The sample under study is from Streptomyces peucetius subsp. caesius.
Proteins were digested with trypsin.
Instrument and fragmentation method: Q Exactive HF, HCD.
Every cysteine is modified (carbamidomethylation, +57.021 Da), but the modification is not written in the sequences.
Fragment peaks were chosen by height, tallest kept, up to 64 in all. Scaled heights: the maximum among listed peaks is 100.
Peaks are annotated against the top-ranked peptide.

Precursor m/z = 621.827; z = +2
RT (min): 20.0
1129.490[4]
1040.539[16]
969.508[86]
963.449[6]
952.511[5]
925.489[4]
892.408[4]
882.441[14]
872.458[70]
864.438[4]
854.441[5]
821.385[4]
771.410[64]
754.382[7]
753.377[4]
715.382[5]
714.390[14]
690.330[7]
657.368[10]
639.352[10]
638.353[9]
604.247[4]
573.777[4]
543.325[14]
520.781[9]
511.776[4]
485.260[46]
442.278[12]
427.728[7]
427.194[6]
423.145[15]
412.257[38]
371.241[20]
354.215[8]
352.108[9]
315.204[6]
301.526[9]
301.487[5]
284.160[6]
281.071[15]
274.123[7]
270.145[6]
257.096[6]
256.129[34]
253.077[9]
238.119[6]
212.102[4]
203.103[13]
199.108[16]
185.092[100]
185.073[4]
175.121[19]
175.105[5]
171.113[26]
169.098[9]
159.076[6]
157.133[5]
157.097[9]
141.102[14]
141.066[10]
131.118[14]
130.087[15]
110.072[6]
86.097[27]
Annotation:
| m/z | ion |
|---|---|
| 141.066 | internal TG-H2O |
| 141.102 | internal AP-CO |
| 159.076 | internal TG |
| 169.098 | internal AP |
| 171.113 | internal PT-CO |
| 175.105 | a2 |
| 175.121 | y1 |
| 185.092 | b2-H2O |
| 199.108 | internal PT |
| 203.103 | b2 |
| 256.129 | b3-H2O |
| 270.145 | internal TAP |
| 354.215 | y3-NH3 |
| 371.241 | y3 |
| 427.194 | internal PTGGN |
| 427.728 | y9-H2O 2+ |
| 442.278 | y4 |
| 485.260 | y10 2+ |
| 511.776 | y11-H2O 2+ |
| 520.781 | y11 2+ |
| 543.325 | y5 |
| 639.352 | y6-H2O |
| 657.368 | y6 |
| 714.390 | y7 |
| 754.382 | y8-NH3 |
| 771.410 | y8 |
| 854.441 | y9-H2O |
| 872.458 | y9 |
| 969.508 | y10 |
| 1040.539 | y11 |
Proposed peptide: TTAPTGGNTAPVR
Confidence: 0.99
Mods: none; Theoretical neutral mass: 1241.6364 Da; Share of listed intensity explained: 69%; Bonds covered: 10 of 12; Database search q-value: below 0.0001; Source protein: Transcriptional repressor (OGH68_11380, A0ABY6I4X4); Position in protein: 2-14
Likely co-fragmented peptide: ICSQDPEPPAK (2+), giving b2 274.123, y3 315.204, y4 412.257, y6 638.353, y7 753.377